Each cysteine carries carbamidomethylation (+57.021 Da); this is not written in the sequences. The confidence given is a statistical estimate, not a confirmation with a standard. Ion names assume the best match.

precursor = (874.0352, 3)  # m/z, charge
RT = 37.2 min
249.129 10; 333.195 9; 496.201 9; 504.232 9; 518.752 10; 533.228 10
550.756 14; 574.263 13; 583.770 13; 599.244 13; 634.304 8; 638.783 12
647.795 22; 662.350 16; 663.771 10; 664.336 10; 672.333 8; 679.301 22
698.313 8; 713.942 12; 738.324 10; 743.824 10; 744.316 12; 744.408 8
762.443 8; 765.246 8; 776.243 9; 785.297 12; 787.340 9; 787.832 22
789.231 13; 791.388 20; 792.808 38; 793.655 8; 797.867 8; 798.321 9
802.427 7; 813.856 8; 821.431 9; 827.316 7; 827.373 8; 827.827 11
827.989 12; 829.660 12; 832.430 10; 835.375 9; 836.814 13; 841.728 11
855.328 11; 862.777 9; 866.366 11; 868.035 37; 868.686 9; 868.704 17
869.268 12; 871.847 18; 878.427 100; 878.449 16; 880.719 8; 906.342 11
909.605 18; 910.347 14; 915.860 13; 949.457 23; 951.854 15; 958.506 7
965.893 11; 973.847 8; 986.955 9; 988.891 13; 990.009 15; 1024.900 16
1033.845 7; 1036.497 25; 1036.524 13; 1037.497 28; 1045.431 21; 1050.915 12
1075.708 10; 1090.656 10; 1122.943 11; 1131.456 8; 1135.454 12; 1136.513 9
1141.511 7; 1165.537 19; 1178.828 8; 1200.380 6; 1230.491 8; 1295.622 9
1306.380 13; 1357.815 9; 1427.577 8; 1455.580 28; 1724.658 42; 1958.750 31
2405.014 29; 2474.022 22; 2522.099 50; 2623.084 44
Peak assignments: y2 = 333.195; y5 = 662.350; y6 = 791.388; y7 = 878.427; y8 = 949.457; y9 = 1036.497; y9(2+) = 518.752; y10 = 1165.537; y11(2+) = 647.795; b10(2+) = 599.244; b11(2+) = 663.771; b12 = 1455.580; b13(2+) = 792.808; b15(2+) = 871.847; b17 = 1958.750; b21 = 2474.022; y10-H2O(2+) = 574.263; y11-H2O(2+) = 638.783; b12-H3PO4(2+) = 679.301; b13-H3PO4(2+) = 743.824; b14-H3PO4(2+) = 787.340; b14-H2O(2+) = 827.316; b15-H2O = 1724.658; b16-H3PO4(2+) = 866.366; b16-H2O(2+) = 906.342; b20-H2O(2+) = 1135.454; a12 = 1427.577; precursor-H2O(3+) = 868.035; y9 13C = 1037.497
Putative IDs:
  S[Phospho]EDSLLRNSDEEESASESELWK - 50%
  SEDSLLRNS[Phospho]DEEESASESELWK - 20%
  SEDS[Phospho]LLRNSDEEESASESELWK - 15%
The fragments leave the site open.
Protein match: Protein FRA10AC1 (FRA10AC1, Q70Z53)
Neutral mass: 2619.084 Da

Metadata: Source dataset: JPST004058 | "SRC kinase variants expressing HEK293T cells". Biological source: Homo sapiens. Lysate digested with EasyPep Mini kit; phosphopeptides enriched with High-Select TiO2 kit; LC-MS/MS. Enzyme used for proteolysis: trypsin.